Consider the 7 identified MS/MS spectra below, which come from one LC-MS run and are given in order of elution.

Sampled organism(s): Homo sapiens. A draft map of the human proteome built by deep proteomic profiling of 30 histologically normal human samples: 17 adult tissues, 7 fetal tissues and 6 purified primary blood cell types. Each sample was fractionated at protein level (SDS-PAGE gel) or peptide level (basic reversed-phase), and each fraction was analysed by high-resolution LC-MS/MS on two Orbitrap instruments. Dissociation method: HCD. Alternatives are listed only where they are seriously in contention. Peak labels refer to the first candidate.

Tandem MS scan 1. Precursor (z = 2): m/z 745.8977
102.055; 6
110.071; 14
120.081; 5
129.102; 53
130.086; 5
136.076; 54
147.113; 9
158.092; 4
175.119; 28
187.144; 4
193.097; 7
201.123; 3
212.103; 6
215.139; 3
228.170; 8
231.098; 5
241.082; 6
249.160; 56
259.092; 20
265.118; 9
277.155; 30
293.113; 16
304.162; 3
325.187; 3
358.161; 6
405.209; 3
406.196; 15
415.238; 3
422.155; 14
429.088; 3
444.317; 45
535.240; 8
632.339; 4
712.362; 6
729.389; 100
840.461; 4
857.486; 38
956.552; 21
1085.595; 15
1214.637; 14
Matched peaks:
m/z 175.119: y1 +R
m/z 304.162: y2 +E
m/z 405.209: y3 +T
m/z 632.339: y5 +NL
m/z 729.389: y6 +P
m/z 857.486: y7 +K
m/z 956.552: y8 +V
m/z 1085.595: y9 +E
m/z 1214.637: y10 +E
m/z 277.155: b2 +LY
m/z 406.196: b3 +E
m/z 535.240: b4 +E
m/z 158.092: y1-NH3
m/z 712.362: y6-NH3
m/z 840.461: y7-NH3
m/z 249.160: a2
m/z 187.144: int. LT-CO
m/z 212.103: int. PN
m/z 215.139: int. LT
m/z 228.170: int. VK
m/z 231.098: int. TE
m/z 241.082: int. EE-H2O
m/z 259.092: int. EE
m/z 265.118: int. YE-CO
m/z 293.113: int. YE
m/z 325.187: int. PNL
m/z 358.161: int. EEV
m/z 422.155: int. YEE
m/z 102.055: imm E
m/z 136.076: imm Y
Shortlist:
1) LYEEVKPNLTER | confident
Mods: none
Theoretical neutral mass: 1489.7777 Da
Mass error: +2.1 ppm
Precursor neutral mass: 1489.781 Da

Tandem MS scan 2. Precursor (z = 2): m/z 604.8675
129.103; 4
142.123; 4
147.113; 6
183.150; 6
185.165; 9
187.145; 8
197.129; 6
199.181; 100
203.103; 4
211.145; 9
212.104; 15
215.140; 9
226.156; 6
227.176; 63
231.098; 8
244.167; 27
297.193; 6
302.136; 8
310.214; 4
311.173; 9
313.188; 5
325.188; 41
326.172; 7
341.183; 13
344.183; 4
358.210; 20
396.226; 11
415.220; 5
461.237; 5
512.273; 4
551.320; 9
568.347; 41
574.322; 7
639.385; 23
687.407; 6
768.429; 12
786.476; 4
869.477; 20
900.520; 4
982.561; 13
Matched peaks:
m/z 147.113: y1 +K
m/z 244.167: y2 +P
m/z 358.210: y3 +N
m/z 568.347: y5 +PL
m/z 639.385: y6 +A
m/z 768.429: y7 +E
m/z 869.477: y8 +T
m/z 982.561: y9 +L
m/z 227.176: b2 +IL
m/z 129.103: y1-H2O
m/z 226.156: y2-H2O
m/z 341.183: y3-NH3
m/z 551.320: y5-NH3
m/z 199.181: a2
m/z 183.150: int. PL-CO
m/z 187.145: int. LT-CO
m/z 197.129: int. LT-H2O
m/z 203.103: int. TE-CO
m/z 211.145: int. PL
m/z 212.104: int. NP
m/z 215.140: int. LT
m/z 231.098: int. TE
m/z 302.136: int. TEA
m/z 325.188: int. PLN
m/z 326.172: int. LTE-H2O
m/z 344.183: int. LTE
m/z 396.226: int. APLN
m/z 415.220: int. LTEA
Shortlist:
1) ILLTEAPLNPK | confident
Mods: none
Theoretical neutral mass: 1207.7176 Da
Mass error: +2.3 ppm
Precursor neutral mass: 1207.720 Da

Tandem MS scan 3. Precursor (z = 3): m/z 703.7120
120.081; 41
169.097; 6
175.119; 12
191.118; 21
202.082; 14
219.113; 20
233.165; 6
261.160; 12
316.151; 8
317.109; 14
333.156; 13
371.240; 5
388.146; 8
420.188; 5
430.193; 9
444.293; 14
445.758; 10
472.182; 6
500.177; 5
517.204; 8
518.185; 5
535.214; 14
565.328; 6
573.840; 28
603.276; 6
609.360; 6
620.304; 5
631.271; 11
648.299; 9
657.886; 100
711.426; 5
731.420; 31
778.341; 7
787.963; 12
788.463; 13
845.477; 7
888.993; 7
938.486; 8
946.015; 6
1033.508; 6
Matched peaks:
m/z 175.119: y1 +R
m/z 371.240: y3 +PV
m/z 711.426: y6 +PSR
m/z 573.840: y10 2+
m/z 609.360: y11 2+ +A
m/z 657.886: y12 2+ +P
m/z 731.420: y13 2+ +F
m/z 787.963: y14 2+ +L
m/z 845.477: y15 2+ +D
m/z 888.993: y16 2+ +S
m/z 946.015: y17 2+ +N
m/z 219.113: b2 +FA
m/z 333.156: b3 +N
m/z 420.188: b4 +S
m/z 535.214: b5 +D
m/z 648.299: b6 +L
m/z 565.328: y10-NH3 2+
m/z 517.204: b5-H2O
m/z 518.185: b5-NH3
m/z 631.271: b6-NH3
m/z 778.341: b7-NH3
m/z 191.118: a2
m/z 620.304: a6
m/z 169.097: int. PA
m/z 202.082: int. NS
m/z 233.165: int. LF-CO
m/z 261.160: int. LF
m/z 316.151: int. SDL
m/z 317.109: int. NSD
m/z 388.146: int. ANSD
m/z 430.193: int. NSDL
m/z 120.081: imm F
m/z 788.463: y14 2+ 13C
Shortlist:
1) FANSDLFPAPPQIPSRPVR | confident
Mods: none
Theoretical neutral mass: 2108.1167 Da
Mass error: -1.2 ppm
Precursor neutral mass: 2108.114 Da

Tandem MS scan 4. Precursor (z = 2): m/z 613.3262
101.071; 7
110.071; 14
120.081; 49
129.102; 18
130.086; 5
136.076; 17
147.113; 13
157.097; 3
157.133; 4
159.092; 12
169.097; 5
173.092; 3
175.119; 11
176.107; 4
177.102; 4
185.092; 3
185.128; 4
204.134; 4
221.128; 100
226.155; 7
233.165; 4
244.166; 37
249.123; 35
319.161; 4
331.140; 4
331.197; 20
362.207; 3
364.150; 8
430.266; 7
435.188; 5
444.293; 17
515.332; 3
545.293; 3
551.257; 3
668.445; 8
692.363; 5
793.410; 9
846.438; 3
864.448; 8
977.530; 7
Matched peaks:
m/z 147.113: y1 +K
m/z 244.166: y2 +P
m/z 331.197: y3 +S
m/z 430.266: y4 +V
m/z 545.293: y5 +D
m/z 692.363: y6 +F
m/z 793.410: y7 +T
m/z 864.448: y8 +A
m/z 977.530: y9 +L
m/z 249.123: b2 +TF
m/z 362.207: b3 +L
m/z 129.102: y1-H2O
m/z 130.086: y1-NH3
m/z 226.155: y2-H2O
m/z 846.438: y8-H2O
m/z 221.128: a2
m/z 157.097: int. SP-CO
m/z 157.133: int. LA-CO
m/z 173.092: int. AT
m/z 185.092: int. SP
m/z 185.128: int. LA
m/z 364.150: int. TFD
m/z 435.188: int. ATFD
m/z 120.081: imm F
Shortlist:
1) TFLATFDVSPK | confident
Mods: none
Theoretical neutral mass: 1224.6390 Da
Mass error: -1.0 ppm
Precursor neutral mass: 1224.638 Da

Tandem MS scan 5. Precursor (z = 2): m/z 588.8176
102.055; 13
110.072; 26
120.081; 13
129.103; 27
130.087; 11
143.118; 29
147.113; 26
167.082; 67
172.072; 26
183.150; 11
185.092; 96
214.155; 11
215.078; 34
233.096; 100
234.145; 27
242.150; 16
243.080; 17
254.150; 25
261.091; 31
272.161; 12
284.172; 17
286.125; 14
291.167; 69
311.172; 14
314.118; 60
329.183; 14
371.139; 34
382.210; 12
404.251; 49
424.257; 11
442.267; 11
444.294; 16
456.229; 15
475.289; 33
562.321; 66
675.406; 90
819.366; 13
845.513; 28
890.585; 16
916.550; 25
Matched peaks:
m/z 147.113: y1 +K
m/z 234.145: y2 +S
m/z 291.167: y3 +G
m/z 404.251: y4 +L
m/z 475.289: y5 +A
m/z 562.321: y6 +S
m/z 675.406: y7 +L
m/z 845.513: y9 +GI
m/z 916.550: y10 +A
m/z 261.091: b2 +EM
m/z 129.103: y1-H2O
m/z 130.087: y1-NH3
m/z 243.080: b2-H2O
m/z 314.118: b3-H2O
m/z 371.139: b4-H2O
m/z 102.055: a1
m/z 233.096: a2
m/z 242.150: int. AGI
m/z 254.150: int. LSA-H2O
m/z 272.161: int. LSA
m/z 329.183: int. SALG
Shortlist:
1) EMAGILSALGSK | confident
Mods: none
Theoretical neutral mass: 1175.6220 Da
Mass error: -1.2 ppm
Precursor neutral mass: 1175.621 Da

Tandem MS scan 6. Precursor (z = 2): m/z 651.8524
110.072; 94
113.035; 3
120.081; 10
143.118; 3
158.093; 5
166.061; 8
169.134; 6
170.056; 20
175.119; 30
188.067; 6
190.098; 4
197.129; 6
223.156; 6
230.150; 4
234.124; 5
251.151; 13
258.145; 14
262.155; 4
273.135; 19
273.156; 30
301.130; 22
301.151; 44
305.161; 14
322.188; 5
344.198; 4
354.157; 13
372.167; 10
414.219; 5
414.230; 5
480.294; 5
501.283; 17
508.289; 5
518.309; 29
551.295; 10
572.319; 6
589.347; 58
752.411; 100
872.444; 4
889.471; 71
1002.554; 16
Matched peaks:
m/z 175.119: y1 +R
m/z 322.188: y2 +F
m/z 518.309: y4 +PV
m/z 589.347: y5 +A
m/z 752.411: y6 +Y
m/z 889.471: y7 +H
m/z 1002.554: y8 +I
m/z 188.067: b2 +(carb)-SG
m/z 301.151: b3 +L
m/z 551.295: b5 +IH
m/z 158.093: y1-NH3
m/z 305.161: y2-NH3
m/z 501.283: y4-NH3
m/z 572.319: y5-NH3
m/z 872.444: y7-NH3
m/z 170.056: b2-H2O
m/z 273.156: a3
m/z 169.134: int. PV-CO
m/z 197.129: int. PV
m/z 223.156: int. IH-CO
m/z 251.151: int. IH
m/z 273.135: int. HY-CO
m/z 301.130: int. HY
m/z 344.198: int. PVF
m/z 372.167: int. HYA
m/z 110.072: imm H
m/z 120.081: imm F
Shortlist:
1) (carb)-SGLIHYAPVFR | confident
Mods: carbamylation on the N-terminus
Theoretical neutral mass: 1301.6881 Da
Mass error: +1.7 ppm
Precursor neutral mass: 1301.690 Da

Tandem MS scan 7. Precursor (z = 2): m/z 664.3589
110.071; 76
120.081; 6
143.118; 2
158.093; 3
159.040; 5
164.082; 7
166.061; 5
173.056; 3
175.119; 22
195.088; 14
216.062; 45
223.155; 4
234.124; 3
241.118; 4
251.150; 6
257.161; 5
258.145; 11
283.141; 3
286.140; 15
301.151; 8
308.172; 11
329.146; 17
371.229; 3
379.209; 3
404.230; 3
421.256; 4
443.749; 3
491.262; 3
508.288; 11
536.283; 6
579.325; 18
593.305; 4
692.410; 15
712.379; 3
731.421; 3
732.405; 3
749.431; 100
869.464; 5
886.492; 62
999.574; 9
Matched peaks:
m/z 175.119: y1 +R
m/z 421.256: y3 +FV
m/z 508.288: y4 +S
m/z 579.325: y5 +A
m/z 692.410: y6 +I
m/z 749.431: y7 +G
m/z 886.492: y8 +H
m/z 443.749: y8 2+
m/z 999.574: y9 +I
m/z 159.040: b1 +(carb)-N(deam)
m/z 216.062: b2 +G
m/z 329.146: b3 +L
m/z 158.093: y1-NH3
m/z 257.161: y2-NH3
m/z 404.230: y3-NH3
m/z 491.262: y4-NH3
m/z 731.421: y7-H2O
m/z 732.405: y7-NH3
m/z 869.464: y8-NH3
m/z 301.151: a3
m/z 195.088: int. HG
m/z 223.155: int. IH-CO
m/z 251.150: int. IH
m/z 308.172: int. IHG
m/z 379.209: int. HGIA
m/z 110.071: imm H
m/z 120.081: imm F
Shortlist:
1) (carb)-N(deam)GLIHGIASFVR | confident
Mods: carbamylation on the N-terminus and deamidation on N1
Theoretical neutral mass: 1326.7044 Da
Mass error: -0.9 ppm
Precursor neutral mass: 1326.703 Da